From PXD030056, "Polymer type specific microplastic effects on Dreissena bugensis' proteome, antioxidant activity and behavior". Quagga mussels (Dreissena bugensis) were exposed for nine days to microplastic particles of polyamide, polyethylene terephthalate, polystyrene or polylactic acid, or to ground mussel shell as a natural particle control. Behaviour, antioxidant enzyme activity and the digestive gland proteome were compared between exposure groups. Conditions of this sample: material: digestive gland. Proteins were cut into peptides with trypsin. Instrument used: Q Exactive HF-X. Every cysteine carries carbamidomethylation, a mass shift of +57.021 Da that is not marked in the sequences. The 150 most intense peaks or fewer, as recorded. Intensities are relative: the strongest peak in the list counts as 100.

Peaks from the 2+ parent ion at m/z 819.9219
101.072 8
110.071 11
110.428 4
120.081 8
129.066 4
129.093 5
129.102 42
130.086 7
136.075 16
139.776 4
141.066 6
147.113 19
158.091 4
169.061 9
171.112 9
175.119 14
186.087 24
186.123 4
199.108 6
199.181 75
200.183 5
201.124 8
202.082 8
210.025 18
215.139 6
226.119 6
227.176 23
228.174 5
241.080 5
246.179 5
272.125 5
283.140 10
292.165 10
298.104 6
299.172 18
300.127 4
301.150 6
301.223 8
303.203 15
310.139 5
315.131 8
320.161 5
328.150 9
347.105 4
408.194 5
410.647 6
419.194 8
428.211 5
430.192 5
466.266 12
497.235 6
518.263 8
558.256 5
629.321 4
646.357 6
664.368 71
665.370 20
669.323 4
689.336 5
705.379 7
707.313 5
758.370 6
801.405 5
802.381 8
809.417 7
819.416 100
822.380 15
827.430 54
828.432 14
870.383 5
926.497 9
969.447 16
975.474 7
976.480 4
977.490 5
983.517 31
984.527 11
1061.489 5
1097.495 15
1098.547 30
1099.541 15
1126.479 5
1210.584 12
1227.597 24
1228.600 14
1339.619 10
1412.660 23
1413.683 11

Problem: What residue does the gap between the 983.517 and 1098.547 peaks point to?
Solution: The residue matching the gap of 115.030 is aspartate (D), residue mass 115.027.

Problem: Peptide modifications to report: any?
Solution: The answer is no.

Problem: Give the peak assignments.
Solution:
* 147.113 = y1
* 246.179 = y2
* 303.203 = y3
* 466.266 = y4
* 664.368 = y6
* 827.430 = y7
* 926.497 = y8
* 983.517 = y9
* 1098.547 = y10
* 1227.597 = y11
* 1412.660 = y13
* 227.176 = b2
* 975.474 = b9
* 129.102 = y1-H2O
* 130.086 = y1-NH3
* 646.357 = y6-H2O
* 809.417 = y7-H2O
* 669.323 = y12-H2O++
* 199.181 = a2
* 158.091 = int GQ-CO
* 171.112 = int IG
* 186.087 = int GQ
* 199.108 = int PT
* 272.125 = int DGV
* 299.172 = int IGQ
* 315.131 = int GQE
* 320.161 = int GVY
* 419.194 = int PTYG
* 428.211 = int IGQE
* 518.263 = int PTYGV
* 101.072 = imm(Q)
* 136.075 = imm(Y)
* 200.183 = a2 isotope
* 665.370 = y6 isotope
* 828.432 = y7 isotope
* 976.480 = b9 isotope
* 977.490 = b9 2nd isotope
* 984.527 = y9 isotope
* 1099.541 = y10 isotope
* 1228.600 = y11 isotope

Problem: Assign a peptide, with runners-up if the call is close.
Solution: LIGQEDGVYPTYGVK - 99%